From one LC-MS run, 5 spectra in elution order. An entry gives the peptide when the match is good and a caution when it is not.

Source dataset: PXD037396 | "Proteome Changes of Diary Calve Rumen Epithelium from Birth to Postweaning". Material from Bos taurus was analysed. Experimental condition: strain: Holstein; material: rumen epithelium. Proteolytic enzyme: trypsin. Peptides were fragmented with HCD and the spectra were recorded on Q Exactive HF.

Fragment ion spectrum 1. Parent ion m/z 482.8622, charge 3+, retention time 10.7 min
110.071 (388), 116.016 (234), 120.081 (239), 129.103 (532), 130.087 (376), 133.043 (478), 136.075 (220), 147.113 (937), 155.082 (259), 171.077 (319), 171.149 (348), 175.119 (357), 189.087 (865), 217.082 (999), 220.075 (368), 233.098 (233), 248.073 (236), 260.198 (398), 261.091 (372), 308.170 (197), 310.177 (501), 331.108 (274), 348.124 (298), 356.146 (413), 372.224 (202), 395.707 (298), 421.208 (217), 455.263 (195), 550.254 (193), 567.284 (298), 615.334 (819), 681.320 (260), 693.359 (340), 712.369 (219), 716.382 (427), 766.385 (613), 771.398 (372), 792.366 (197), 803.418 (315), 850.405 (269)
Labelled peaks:
129.10 y1-H2O
130.09 y1-NH3
133.04 C(cam) immonium
136.08 Y immonium
147.11 y1
189.09 a2
217.08 b2
310.18 y2
348.12 b3
421.21 y3-H2O
550.25 y4-NH3
567.28 y4
681.32 y5
Peptide call: SEMEC[Carbamidomethyl]QNQEYK picked at isotope +1
Est. probability: 99%
Modifications: carbamidomethylation on C5; Calculated monoisotopic mass: 1444.5599 Da; Matched intensity: 41%; Bond coverage: 6 of 10

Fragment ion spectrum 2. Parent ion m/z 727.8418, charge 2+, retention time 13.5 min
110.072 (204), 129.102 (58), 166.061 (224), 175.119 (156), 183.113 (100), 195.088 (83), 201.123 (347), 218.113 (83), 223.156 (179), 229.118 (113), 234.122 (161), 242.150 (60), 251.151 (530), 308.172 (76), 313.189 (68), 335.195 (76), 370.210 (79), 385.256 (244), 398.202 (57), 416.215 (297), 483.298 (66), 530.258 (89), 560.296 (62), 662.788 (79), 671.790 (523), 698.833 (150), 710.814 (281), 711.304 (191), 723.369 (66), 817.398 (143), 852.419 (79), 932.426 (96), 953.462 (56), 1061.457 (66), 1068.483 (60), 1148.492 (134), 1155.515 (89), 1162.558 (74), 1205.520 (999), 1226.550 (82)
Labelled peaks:
129.10 y1-H2O
201.12 a2
229.12 b2
335.20 y3
723.37 y6
852.42 y7
953.46 y8
1068.48 y9
1155.52 y10
1162.56 y11-CH4SO
1226.55 y11
Peptide call: EVASN[Deamidated]TEM[Oxidation]IQTSK
Est. probability: 90%
Modifications: deamidation on N5 and oxidation on M8; Calculated monoisotopic mass: 1453.6606 Da; Matched intensity: 17%; Bond coverage: 7 of 12

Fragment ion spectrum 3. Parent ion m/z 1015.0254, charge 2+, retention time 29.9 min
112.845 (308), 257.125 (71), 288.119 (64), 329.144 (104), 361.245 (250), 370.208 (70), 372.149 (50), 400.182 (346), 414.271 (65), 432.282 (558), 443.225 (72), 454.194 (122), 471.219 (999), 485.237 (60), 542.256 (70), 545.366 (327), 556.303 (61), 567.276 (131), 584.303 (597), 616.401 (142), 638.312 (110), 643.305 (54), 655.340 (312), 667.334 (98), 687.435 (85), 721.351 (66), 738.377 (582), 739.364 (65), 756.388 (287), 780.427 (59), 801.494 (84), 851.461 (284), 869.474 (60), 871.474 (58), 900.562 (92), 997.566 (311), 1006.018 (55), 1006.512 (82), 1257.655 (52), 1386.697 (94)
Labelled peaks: no assignments
Peptide call: unknown

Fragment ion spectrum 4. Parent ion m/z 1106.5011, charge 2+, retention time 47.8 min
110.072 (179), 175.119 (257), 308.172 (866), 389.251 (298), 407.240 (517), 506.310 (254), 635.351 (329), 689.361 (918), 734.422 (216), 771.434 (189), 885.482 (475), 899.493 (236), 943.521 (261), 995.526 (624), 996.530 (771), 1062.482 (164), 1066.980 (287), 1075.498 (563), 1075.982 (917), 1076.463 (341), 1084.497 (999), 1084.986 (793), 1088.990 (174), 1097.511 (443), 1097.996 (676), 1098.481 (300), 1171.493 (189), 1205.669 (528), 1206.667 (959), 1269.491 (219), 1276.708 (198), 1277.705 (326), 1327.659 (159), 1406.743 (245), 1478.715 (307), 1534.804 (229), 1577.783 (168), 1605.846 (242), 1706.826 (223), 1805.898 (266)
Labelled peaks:
175.12 y1
1097.51 prec-H2O^2
1098.00 prec-NH3^2
Peptide call: DVYDRYGEAGVEGGGGGRAGGGR
Est. probability: 25%
Next best: QMVGQVNVEMDATPGIDLTR plus a potassium ion in place of a proton (+37.956 Da), site not determined, 5%
More than one peptide fits the precursor and some of the fragments.

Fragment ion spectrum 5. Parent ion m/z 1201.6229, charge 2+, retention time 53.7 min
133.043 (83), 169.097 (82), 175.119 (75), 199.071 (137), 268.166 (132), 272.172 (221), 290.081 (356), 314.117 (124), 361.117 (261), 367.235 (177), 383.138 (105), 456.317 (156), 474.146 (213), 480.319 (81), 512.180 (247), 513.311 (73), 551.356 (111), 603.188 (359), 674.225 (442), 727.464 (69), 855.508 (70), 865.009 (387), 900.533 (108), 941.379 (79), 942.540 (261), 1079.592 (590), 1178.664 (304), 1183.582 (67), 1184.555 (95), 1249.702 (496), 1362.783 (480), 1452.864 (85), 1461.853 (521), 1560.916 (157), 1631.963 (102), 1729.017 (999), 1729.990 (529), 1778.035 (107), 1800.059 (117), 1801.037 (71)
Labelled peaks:
133.04 C(cam) immonium
169.10 internal-AP
175.12 y1
268.17 internal-PAV
272.17 y2
290.08 internal-C[Carbamidomethyl]E
314.12 b3
361.12 internal-C[Carbamidomethyl]EA
367.24 internal-PAVV
474.15 b4
480.32 internal-PAVVI
513.31 y4
551.36 internal-PAVVIA
603.19 b5
674.23 b6
855.51 y7
865.01 y16^2
900.53 y17^2
941.38 b9
942.54 y8
1079.59 y9
1178.66 y10
1249.70 y11
1362.78 y12
1461.85 y13
1560.92 y14
1631.96 y15
1729.02 y16
1800.06 y17
Peptide call: C[Pyro-carbamidomethyl]AVC[Carbamidomethyl]EAPAVVIAVHSQTIQIPR
Est. probability: 70%